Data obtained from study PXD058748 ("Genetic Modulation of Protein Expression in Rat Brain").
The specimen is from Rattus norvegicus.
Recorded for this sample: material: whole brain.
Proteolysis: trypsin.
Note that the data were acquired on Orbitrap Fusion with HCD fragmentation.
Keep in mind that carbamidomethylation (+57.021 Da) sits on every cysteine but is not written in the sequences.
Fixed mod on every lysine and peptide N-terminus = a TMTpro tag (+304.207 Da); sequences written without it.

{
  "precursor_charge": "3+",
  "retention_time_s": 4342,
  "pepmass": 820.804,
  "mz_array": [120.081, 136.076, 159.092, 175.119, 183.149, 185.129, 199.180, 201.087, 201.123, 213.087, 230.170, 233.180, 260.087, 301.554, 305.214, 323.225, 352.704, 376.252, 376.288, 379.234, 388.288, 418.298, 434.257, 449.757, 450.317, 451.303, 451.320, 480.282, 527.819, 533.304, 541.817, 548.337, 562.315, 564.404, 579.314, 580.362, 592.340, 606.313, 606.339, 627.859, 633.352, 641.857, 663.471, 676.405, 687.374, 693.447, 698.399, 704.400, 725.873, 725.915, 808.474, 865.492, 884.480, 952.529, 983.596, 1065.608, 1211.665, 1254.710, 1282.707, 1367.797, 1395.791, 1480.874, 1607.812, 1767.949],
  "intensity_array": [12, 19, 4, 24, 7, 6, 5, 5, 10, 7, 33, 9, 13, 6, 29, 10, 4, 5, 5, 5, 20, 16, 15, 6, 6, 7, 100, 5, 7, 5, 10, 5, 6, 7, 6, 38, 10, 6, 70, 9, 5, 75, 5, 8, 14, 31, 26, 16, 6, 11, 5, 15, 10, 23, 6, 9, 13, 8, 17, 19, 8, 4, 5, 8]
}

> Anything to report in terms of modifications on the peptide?
Modifications to report: none.

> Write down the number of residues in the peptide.
17 residues long.

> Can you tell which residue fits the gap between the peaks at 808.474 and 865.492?
With a residue mass of 57.021, glycine (G) matches the gap of 57.018.

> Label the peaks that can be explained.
{"451.320": "y1", "641.857": "b9^2", "606.339": "b8^2", "580.362": "y2", "693.447": "y3", "305.214": "intact tag", "698.399": "b10^2", "952.529": "y6", "1367.797": "a10", "1282.707": "b9", "704.400": "b3", "865.492": "y5", "434.257": "b1", "687.374": "b3-17", "260.087": "SGD internal", "1211.665": "b8", "201.123": "LS internal", "541.817": "b7^2", "884.480": "b14^2", "1065.608": "y7", "1254.710": "a9", "1767.949": "b14", "1395.791": "b10", "676.405": "a3", "185.129": "LA internal", "579.314": "PPLAEA internal", "449.757": "b5^2", "201.087": "AE internal", "379.234": "PPLA internal", "808.474": "y4", "533.304": "y7^2", "352.704": "b3^2"}

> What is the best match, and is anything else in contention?
ERNPPLAEALLSGDLEK
Estimated confidence: almost certain